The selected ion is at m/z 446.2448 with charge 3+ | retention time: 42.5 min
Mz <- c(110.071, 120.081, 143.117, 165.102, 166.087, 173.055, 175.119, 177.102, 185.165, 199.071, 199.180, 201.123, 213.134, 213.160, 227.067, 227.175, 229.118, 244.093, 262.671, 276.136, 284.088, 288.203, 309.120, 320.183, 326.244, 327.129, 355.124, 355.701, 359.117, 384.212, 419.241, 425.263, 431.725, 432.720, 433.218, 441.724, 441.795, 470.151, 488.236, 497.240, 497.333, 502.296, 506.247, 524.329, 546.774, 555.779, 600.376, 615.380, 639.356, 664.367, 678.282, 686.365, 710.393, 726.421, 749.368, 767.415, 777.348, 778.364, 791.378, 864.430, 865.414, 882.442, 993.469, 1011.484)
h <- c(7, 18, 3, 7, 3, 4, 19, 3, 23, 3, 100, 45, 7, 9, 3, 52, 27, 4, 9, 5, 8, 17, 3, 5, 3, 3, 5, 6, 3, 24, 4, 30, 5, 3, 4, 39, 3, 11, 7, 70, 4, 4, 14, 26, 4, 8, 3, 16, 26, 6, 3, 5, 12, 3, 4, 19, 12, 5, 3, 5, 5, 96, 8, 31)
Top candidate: LLVEN[+0.9840]GADVHLR (0.99)
Modified residues: deamidation on N5
Elemental formula: C58H97N17O19
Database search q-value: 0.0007
From protein: Transient receptor potential cation channel subfamily V member 2 (Trpv2, Q9WUD2)
Location: 182-193
Matched peaks:
m/z 175.119: y1
m/z 288.203: y2
m/z 425.263: y3
m/z 213.134: y3^2
m/z 524.329: y4
m/z 262.671: y4^2
m/z 639.356: y5
m/z 320.183: y5^2
m/z 710.393: y6
m/z 355.701: y6^2
m/z 767.415: y7
m/z 384.212: y7^2
m/z 882.442: y8
m/z 441.724: y8^2
m/z 1011.484: y9
m/z 506.247: y9^2
m/z 555.779: y10^2
m/z 227.175: b2
m/z 326.244: b3
m/z 864.430: y8-H2O
m/z 865.414: y8-NH3
m/z 432.720: y8-H2O^2
m/z 993.469: y9-H2O
m/z 497.240: y9-H2O^2
m/z 546.774: y10-H2O^2
m/z 199.180: a2
m/z 173.055: internal-N[+0.9840]G
m/z 185.165: internal-LV-CO
m/z 201.123: internal-VE-CO
m/z 213.160: internal-LV
m/z 229.118: internal-VE
m/z 244.093: internal-N[+0.9840]GA
m/z 359.117: internal-N[+0.9840]GAD
m/z 110.071: immonium H

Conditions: The sample is from Rattus norvegicus. Conditions of this sample: material: decellularized polycaprolactone fiber reinforced biotube. enzyme=trypsin. MS instrument: Orbitrap Fusion | fragmentation: HCD.